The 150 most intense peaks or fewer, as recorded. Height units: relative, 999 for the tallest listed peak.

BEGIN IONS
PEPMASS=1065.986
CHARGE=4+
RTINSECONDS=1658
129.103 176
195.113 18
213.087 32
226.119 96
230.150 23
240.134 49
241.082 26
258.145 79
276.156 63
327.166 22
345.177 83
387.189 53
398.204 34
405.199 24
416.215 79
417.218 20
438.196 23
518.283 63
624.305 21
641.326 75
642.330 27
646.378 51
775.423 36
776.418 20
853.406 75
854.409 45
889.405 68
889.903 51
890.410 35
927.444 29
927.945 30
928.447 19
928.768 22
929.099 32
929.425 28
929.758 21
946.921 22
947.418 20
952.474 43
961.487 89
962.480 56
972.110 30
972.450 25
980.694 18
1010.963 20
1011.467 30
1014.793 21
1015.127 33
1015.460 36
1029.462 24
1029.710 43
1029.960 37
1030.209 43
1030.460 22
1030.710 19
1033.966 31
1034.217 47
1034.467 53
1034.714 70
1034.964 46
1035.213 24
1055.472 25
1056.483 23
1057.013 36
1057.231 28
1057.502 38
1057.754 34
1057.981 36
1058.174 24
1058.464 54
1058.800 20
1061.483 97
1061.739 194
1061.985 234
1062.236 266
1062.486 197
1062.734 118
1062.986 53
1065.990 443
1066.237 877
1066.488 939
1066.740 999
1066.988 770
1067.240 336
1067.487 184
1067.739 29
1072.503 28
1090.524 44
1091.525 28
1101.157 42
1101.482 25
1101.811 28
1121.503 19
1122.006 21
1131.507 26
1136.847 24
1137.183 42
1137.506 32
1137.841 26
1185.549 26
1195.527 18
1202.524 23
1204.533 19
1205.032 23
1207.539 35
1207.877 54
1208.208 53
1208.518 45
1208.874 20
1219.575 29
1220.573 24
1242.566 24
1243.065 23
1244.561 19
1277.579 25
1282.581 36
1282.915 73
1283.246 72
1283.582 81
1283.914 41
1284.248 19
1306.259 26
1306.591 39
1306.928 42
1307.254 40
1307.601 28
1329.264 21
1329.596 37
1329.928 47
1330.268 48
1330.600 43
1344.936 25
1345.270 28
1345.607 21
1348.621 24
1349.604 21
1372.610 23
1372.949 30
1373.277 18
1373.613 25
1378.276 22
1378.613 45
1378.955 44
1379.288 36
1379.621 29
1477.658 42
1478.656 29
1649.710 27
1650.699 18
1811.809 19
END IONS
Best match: KTDAPQPDVKEEEEEKEEEKDKGDEEEEGEEKLEEK (secure, 99%)
Elemental formula: C175H278N44O79
Theoretical neutral mass: 4259.9089 Da
Cleavages seen: 22 of 35
Organism: Homo sapiens
Interpreted peaks:
1066.740,precursor 4+ iso3
1066.488,precursor 4+ iso2
1066.237,precursor 4+ iso1
1065.990,precursor 4+
1062.236,precursor-NH3 4+ iso2
1061.985,precursor-NH3 4+ iso1
1062.486,precursor-NH3 4+ iso3
1061.739,precursor-NH3 4+
129.103,y1-H2O
1061.483,precursor-H2O 4+
226.119,int. PQ
961.487,y8
345.177,b3
1283.582,y32 3+ iso3
416.215,b4
258.145,y2-H2O
641.326,b6
853.406,b8
1282.915,y32 3+ iso1
1283.246,y32 3+ iso2
1034.714,y35 4+ iso3
889.405,y15 2+
518.283,y4
276.156,y2
1207.877,y30 3+ iso1
1034.467,y35 4+ iso2
1208.208,y30 3+ iso2
387.189,y3-H2O
646.378,y5
889.903,y15 2+ iso1
1330.268,b34 3+ iso3
1034.217,y35 4+ iso1
1329.928,b34 3+ iso2
1378.613,y35 3+ iso1
854.409,b8 iso1
1378.955,y35 3+ iso2
1090.524,y9
952.474,b9
1137.183,y28 3+ iso1
1477.658,y12
1306.928,y33 3+ iso2
1307.254,y33 3+ iso3
1306.591,y33 3+ iso1
1329.596,b34 3+ iso1
1282.581,y32 3+
1379.288,y35 3+ iso3
775.423,y6
1015.460,b26 3+ iso2
890.410,y15 2+ iso2
1207.539,y30 3+
398.204,b4-H2O
1015.127,b26 3+ iso1
929.099,b24 3+ iso1
213.087,int. PD
1033.966,y35 4+
1011.467,y17 2+ iso1
927.945,b16 2+ iso1
927.444,b16 2+
1478.656,y12 iso1
1219.575,y10
929.425,b24 3+ iso2
1091.525,y9 iso1
1649.710,y14
642.330,b6 iso1
1306.259,y33 3+
1220.573,y10 iso1
1348.621,y11
1242.566,b21 2+
1136.847,y28 3+
405.199,y3
230.150,b2
1243.065,b21 2+ iso1
438.196,int. PQPD
1205.032,y20 2+ iso1
946.921,y16 2+
327.166,b3-H2O
1378.276,y35 3+
928.768,b24 3+
929.758,b24 3+ iso3
1014.793,b26 3+
1329.264,b34 3+
624.305,b6-NH3
1010.963,y17 2+
947.418,y16 2+ iso1
417.218,b4 iso1
1204.533,y20 2+
928.447,b16 2+ iso2
1195.527,y20-H2O 2+

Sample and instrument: This sample is of Homo sapiens origin. Protease: trypsin. The method of fragmentation was HCD.